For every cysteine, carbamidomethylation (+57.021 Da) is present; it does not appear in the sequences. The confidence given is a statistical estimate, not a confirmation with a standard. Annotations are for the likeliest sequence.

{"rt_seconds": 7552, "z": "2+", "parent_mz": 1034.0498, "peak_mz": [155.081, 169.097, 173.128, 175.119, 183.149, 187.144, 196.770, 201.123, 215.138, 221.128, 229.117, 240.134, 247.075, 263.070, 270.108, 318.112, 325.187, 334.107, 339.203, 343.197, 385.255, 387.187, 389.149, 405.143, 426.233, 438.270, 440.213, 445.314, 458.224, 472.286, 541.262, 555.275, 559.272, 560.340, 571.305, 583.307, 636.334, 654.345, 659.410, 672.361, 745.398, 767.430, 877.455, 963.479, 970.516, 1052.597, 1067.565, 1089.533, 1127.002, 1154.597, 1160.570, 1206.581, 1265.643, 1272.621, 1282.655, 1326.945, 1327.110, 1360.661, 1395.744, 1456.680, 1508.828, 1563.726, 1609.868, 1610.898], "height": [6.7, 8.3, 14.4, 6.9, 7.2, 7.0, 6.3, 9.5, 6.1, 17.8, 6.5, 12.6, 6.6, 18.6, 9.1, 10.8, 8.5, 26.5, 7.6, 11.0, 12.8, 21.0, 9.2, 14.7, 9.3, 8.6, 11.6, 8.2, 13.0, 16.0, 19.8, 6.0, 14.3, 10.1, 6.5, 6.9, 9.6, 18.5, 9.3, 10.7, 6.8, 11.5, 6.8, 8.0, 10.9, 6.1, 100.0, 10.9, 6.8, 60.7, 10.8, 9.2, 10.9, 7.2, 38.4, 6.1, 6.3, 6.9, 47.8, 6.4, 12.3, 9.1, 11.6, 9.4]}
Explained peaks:
mz,ion
175.119,y1 +R
385.255,y3 +PL
472.286,y4 +S
745.398,y6 +CL
970.516,y8 +PQ
1067.565,y9 +P
1154.597,y10 +S
1282.655,y11 +Q
1395.744,y12 +L
1508.828,y13 +L
1609.868,y14 +T
387.187,b4
458.224,b5 +A
559.272,b6 +T
672.361,b7 +L
440.213,b5-H2O
541.262,b6-H2O
654.345,b7-H2O
767.430,b8-H2O
173.128,LS-CO internal
187.144,TL-CO internal
201.123,LS internal
215.138,TL internal
343.197,TLGA internal
426.233,LQSP internal
First choice: DTLGATLLQSPPQCLSPLR
Assignment confidence: 0.99
PTMs: only the fixed ones
Formula: C89H151N25O29S
Monoisotopic mass: 2066.0830 Da
Precursor error: +1.0 ppm
Bond coverage: 12 of 18
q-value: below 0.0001
Observed mass: 2066.085 Da

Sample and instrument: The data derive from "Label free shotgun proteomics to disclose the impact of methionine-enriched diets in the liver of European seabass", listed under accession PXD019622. organism=Dicentrarchus labrax. Digestion of the proteins employed trypsin. The mass spectrometer used for acquisition was Q Exactive.